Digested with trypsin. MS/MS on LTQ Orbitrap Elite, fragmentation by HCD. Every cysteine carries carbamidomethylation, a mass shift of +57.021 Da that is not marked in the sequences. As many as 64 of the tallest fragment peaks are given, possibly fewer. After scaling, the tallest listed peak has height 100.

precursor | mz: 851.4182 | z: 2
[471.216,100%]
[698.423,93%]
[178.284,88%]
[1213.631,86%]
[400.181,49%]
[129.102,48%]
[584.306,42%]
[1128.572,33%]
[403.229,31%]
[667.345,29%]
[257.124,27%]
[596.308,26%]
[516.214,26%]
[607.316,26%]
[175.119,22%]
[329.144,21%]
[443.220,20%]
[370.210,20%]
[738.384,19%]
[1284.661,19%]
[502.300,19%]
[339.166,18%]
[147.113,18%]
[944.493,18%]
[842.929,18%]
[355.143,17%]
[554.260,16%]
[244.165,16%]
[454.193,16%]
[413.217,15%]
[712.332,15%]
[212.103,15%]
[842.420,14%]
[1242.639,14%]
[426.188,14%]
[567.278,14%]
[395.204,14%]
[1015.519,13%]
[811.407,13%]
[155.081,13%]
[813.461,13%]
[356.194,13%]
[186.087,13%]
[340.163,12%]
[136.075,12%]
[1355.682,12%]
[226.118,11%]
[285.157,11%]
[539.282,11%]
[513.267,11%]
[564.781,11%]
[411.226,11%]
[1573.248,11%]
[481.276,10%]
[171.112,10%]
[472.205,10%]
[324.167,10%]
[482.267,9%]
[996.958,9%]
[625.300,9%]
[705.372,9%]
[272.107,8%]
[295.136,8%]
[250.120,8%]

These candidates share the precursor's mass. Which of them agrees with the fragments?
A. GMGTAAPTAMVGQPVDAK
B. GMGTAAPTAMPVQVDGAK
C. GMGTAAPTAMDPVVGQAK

It is C, GMGTAAPTAMDPVVGQAK.

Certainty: secure, 98%
Marked peaks:
y1-H2O 129.10
y1 147.11
int(GQA) 257.12
int(VGQ) 285.16
int(VGQA) 356.19
y4 403.23
int(DPVV) 411.23
int(PVVGQ) 481.28
y5 502.30
int(PTAMD) 516.21
y12^2 607.32
y7 698.42
y8 813.46
precursor-H2O^2 842.42
precursor-H2O^2 M+1 842.93
y9 944.49
y10 1015.52
y12 1213.63
y13 1284.66
y14 1355.68